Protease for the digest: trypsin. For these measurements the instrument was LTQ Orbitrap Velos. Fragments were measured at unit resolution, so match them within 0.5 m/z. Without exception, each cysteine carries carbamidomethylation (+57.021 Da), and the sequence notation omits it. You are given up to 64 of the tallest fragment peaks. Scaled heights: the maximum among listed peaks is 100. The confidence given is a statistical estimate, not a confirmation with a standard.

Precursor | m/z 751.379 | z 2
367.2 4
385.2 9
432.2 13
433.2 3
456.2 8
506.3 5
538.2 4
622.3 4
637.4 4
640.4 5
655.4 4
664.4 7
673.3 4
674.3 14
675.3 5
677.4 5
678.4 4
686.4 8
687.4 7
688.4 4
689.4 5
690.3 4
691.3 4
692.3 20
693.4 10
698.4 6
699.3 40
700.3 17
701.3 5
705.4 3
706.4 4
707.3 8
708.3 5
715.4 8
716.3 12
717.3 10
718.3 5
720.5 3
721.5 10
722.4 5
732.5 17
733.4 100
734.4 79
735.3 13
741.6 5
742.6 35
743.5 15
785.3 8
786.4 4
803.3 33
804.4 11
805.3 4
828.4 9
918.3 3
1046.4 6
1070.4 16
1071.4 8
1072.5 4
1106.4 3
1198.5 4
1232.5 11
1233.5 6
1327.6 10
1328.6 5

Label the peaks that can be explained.
699.3 [b6], 742.6 [p-H2O++], 803.3 [y6], 700.3 [b6 13C], 1070.4 [b9], 674.3 [y5], 432.2 [y3], 1232.5 [y10], 804.4 [y6 13C], 1327.6 [b11], 828.4 [b7], 456.2 [b4], 1071.4 [b9 13C], 785.3 [y6-H2O], 1046.4 [y8], 1233.5 [y10 13C], 675.3 [y5 13C], 1328.6 [b11 13C], 1198.5 [b10], 433.2 [y3 13C], 918.3 [y7]

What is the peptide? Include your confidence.
IRGEQDELEKER, 99%

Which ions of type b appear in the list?
b4, b6, b7, b9, b10 and b11.